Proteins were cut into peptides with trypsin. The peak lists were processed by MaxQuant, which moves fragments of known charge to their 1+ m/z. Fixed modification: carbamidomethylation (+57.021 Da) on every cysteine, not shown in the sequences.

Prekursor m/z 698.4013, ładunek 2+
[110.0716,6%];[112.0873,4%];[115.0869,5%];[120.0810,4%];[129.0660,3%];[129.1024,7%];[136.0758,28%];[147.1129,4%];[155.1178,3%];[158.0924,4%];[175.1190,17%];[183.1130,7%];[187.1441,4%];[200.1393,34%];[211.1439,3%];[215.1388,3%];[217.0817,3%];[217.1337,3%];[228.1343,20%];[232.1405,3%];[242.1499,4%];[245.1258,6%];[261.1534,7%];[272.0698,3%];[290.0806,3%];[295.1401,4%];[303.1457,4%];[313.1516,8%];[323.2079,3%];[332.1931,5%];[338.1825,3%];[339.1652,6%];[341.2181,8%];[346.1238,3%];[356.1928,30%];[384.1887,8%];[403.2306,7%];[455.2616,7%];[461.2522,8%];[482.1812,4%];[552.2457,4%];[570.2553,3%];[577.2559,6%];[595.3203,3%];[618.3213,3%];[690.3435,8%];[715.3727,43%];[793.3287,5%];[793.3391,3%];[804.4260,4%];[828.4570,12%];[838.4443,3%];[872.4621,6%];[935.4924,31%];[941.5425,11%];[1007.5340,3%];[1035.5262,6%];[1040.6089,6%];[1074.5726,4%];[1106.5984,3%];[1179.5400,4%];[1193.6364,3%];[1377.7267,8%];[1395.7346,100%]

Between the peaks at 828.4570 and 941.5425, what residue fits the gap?
Observed 113.0855, residue mass 113.0841, matched to leucine or isoleucine (L/I).

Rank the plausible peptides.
{"NLQVLLPSQAANK": "99%"}

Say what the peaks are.
mz,ion
129.1024,y1-18
147.1129,y1
200.1393,a2
228.1343,b2
261.1534,y2
295.1401,internal PSQ-18
313.1516,internal PSQ
332.1931,y3
338.1825,b3-18
339.1652,b3-17
341.2181,internal LQV
356.1928,b3
384.1887,internal PSQA
403.2306,y4
455.2616,b4
618.3213,y6
715.3727,y7
828.4570,y8
941.5425,y9
1040.6089,y10

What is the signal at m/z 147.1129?
The peak at m/z 147.1129 belongs to y1, i.e. the last residue (K), charge 1+.

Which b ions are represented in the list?
b2, b3 and b4.